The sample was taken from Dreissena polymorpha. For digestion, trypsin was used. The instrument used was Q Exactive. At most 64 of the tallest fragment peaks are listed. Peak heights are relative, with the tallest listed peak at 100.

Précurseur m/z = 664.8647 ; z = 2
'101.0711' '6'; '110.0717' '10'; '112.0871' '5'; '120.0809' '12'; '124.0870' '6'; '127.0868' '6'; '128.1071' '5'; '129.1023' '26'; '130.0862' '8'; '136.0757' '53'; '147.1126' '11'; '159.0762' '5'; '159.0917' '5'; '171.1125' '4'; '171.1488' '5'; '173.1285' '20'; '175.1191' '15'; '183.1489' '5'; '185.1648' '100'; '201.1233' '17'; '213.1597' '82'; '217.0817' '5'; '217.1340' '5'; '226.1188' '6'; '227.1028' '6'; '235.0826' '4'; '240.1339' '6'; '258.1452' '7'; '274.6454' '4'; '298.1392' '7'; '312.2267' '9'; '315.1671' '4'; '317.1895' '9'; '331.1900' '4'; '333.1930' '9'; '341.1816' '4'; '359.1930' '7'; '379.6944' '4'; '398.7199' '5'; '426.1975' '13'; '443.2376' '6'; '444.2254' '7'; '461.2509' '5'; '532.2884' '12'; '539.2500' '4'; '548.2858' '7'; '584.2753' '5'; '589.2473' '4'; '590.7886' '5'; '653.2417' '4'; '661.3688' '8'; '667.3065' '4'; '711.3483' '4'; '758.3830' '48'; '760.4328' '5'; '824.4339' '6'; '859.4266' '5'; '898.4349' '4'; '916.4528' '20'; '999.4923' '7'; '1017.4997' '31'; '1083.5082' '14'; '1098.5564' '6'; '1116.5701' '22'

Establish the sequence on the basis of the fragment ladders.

The neutral mass is 1327.715 Da for the 2+ precursor at m/z 664.8647.

The y ions, taken from the C-terminus, build up from water plus a proton (19.018):
y1 147.1126: +128.0948 = K
y2 333.1930: +186.0804 = W
y3 461.2509: +128.0579 = Q
y4 532.2884: +71.0375 = A
y6 758.3830: +226.0946 = a mass that would fit E + P
y7 859.4266: +101.0436 = T
y8 916.4528: +57.0262 = G
y9 1017.4997: +101.0469 = T
y10 1116.5701: +99.0704 = V
Spacing between the final y ion and MH+: 212.15 = a mass that would fit L/I + V

b ladder (N-terminus first), start = proton (1.007):
b2 213.1597: +212.1524 = a mass that would fit L/I + V
b3 312.2267: +99.0670 = V

Putting the steps together: [212.1524 Da]VTGT[226.0946 Da]AQWK. This is not a full sequence.

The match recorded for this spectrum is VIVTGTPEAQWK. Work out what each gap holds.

212.1524 Da is VI, whose residues add up to 212.152.
226.0946 Da is PE, whose residues add up to 226.095.
The whole peptide comes to 1327.714 Da, against 1327.715 measured.

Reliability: 0.99
Fragment annotation:
101.07  immonium Q
129.10  y1-H2O+
130.09  y1-NH3+
147.11  y1+
159.08  int TG
159.09  immonium W
173.13  int VT-CO
185.16  a2+
201.12  int VT
213.16  b2+
227.10  int PE
240.13  int VTG-H2O
258.15  int VTG
298.14  int PEA
312.23  b3+
333.19  y2+
359.19  int VTGT
379.69  y6++
426.20  int PEAQ
443.24  y3-H2O+
444.23  y3-NH3+
461.25  y3+
532.29  y4+
758.38  y6+
859.43  y7+
898.43  y8-H2O+
916.45  y8+
999.49  y9-H2O+
1017.50  y9+
1098.56  y10-H2O+
1116.57  y10+